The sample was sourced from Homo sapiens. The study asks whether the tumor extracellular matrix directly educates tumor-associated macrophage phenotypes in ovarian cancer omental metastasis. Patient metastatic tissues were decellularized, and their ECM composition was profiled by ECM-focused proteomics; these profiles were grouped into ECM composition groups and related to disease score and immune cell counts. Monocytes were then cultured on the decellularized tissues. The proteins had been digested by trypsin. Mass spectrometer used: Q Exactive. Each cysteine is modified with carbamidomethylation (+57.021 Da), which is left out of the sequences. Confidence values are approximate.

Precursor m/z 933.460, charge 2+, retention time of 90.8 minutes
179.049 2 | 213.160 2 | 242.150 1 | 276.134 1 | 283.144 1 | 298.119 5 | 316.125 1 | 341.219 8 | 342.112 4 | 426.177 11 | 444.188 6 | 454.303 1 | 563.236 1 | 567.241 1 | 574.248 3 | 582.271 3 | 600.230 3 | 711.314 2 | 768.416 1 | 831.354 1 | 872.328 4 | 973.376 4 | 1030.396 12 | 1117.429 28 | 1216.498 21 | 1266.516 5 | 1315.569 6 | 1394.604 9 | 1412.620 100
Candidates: {"VLQLPVVSGTCECFQ(deam)K": "60%", "anything else": "40%"}
Precursor neutral mass: 1864.905 Da
Peak assignments: y6 at 872.328; y7 at 973.376; y8 at 1030.396; y9 at 1117.429; y10 at 1216.498; y11 at 1315.569; y12 at 1412.620; b2 at 213.160; b3 at 341.219; b4 at 454.303; y12-18 at 1394.604; int LQ at 242.150